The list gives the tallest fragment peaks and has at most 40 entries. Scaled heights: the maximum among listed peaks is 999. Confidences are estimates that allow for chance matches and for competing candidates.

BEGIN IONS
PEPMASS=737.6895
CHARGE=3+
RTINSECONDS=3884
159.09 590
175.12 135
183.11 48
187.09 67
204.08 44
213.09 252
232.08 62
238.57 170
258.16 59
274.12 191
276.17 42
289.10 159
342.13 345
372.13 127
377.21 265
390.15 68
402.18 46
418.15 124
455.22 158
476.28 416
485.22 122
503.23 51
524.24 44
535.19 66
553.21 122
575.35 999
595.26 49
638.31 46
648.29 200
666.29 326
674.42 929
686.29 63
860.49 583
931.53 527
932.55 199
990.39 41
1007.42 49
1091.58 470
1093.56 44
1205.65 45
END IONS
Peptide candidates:
* IC[Carbamidomethyl]QTYPDEIC[Carbamidomethyl]AWVVVTTR - 99%
Chemical formula: C97H151N25O30S2 | Calculated mass: 2210.0500 Da | Matched intensity: 87% | Backbone bonds with an ion: 14 of 17 | Order not shown by the fragments: I1-C2, P6-E8
Fragment ions: Imm-W 159.09; y1 175.12; C[Carbamidomethyl]A-CO internal 204.08; PD internal 213.09; C[Carbamidomethyl]A internal 232.08; b2 274.12; y2 276.17; C[Carbamidomethyl]Q internal 289.10; PDE internal 342.13; C[Carbamidomethyl]QT-H2O internal 372.13; y3 377.21; C[Carbamidomethyl]QT internal 390.15; b3 402.18; C[Carbamidomethyl]AW internal 418.15; y4 476.28; b4-H2O 485.22; b4 503.23; y5 575.35; b5-H2O 648.29; b5 666.29; y6 674.42; PDEIC[Carbamidomethyl]A internal 686.29; y7 860.49; y8 931.53; b8-NH3 990.39; b8 1007.42; y9 1091.58

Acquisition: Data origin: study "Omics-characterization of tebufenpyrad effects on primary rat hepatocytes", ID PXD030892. Origin (species): Rattus norvegicus. The protease here was trypsin. Measured on Q Exactive.